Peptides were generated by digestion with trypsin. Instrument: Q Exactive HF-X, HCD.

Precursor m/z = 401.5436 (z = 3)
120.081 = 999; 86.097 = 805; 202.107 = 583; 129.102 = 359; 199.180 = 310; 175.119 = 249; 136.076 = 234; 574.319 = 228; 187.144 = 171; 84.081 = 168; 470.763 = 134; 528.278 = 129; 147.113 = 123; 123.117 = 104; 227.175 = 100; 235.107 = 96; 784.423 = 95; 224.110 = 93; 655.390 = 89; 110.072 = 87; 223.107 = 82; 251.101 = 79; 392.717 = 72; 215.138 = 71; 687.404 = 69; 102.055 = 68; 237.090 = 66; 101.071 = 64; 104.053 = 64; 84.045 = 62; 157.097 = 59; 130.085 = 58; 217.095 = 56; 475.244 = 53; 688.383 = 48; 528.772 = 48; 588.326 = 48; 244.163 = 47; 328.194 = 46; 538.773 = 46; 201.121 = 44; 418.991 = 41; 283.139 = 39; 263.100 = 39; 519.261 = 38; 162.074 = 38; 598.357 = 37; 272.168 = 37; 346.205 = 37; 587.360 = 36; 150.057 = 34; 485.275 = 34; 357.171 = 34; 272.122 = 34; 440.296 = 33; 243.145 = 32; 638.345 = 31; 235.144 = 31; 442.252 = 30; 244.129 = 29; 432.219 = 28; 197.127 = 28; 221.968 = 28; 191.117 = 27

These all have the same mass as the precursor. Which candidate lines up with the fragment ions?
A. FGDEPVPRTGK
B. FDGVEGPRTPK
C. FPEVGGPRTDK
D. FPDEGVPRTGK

B. Count the b and y ions that match: 3 for A, 11 for B, 2 for C and 2 for D.

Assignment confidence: near certain, 99%
Ion assignments:
84.045 → imm. E-H2O
84.081 → imm. K-NH3
102.055 → imm. E
120.081 → imm. F
129.102 → y1-H2O
130.085 → y1-NH3
147.113 → y1
235.107 → a2
244.163 → y2
263.100 → b2
272.122 → DGV internal
328.194 → y6 2+
392.717 → y7 2+
442.252 → y8 2+
470.763 → y9 2+
519.261 → y10-H2O 2+
528.278 → y10 2+
598.357 → y5
655.390 → y6
784.423 → y7